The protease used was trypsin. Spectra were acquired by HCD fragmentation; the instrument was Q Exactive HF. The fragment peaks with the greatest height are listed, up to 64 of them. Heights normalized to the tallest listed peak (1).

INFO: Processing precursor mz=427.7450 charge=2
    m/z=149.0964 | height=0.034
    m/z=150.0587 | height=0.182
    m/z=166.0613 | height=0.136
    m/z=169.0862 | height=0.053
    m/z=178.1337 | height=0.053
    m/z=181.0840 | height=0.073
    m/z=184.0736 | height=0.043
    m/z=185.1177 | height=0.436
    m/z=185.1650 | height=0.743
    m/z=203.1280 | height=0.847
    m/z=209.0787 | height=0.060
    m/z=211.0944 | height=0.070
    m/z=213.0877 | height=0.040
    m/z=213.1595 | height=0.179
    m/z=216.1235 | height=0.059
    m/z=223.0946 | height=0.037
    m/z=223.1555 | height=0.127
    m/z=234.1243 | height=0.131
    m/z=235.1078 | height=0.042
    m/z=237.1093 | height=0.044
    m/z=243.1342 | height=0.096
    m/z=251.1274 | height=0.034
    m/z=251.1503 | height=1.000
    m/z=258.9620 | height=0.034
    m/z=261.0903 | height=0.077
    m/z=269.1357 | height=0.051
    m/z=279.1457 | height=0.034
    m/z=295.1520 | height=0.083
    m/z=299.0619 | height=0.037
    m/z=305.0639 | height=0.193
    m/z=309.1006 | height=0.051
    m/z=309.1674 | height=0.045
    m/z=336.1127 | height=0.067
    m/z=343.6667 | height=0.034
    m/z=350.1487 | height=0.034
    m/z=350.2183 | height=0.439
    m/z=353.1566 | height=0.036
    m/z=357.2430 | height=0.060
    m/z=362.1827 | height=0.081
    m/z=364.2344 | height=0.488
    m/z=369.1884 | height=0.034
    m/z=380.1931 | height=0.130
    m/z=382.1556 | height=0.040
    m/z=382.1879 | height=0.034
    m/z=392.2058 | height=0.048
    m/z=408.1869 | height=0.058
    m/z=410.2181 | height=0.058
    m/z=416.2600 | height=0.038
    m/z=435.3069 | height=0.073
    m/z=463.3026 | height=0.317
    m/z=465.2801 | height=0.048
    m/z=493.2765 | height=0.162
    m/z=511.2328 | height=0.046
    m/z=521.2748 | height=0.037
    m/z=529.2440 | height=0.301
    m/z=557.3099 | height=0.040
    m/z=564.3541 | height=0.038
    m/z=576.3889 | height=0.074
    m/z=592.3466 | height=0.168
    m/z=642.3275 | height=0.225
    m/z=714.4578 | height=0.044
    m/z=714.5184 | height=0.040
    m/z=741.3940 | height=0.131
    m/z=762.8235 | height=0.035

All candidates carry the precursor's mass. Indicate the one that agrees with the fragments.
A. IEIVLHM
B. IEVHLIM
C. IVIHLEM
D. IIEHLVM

Answer: C
b and y ion matches: 3 for A, 4 for B, 7 for C and 3 for D.

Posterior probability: 99%
Explained peaks:
ion	m/z
y1	150.0587
a2	185.1650
b2	213.1595
y2-H2O	261.0903
internal VIH	350.2183
internal HLE-H2O	362.1827
internal IHL	364.2344
internal HLE	380.1931
a4	435.3069
b4	463.3026
internal IHLE	493.2765
y4-H2O	511.2328
y4	529.2440
b5	576.3889
y5	642.3275
y6	741.3940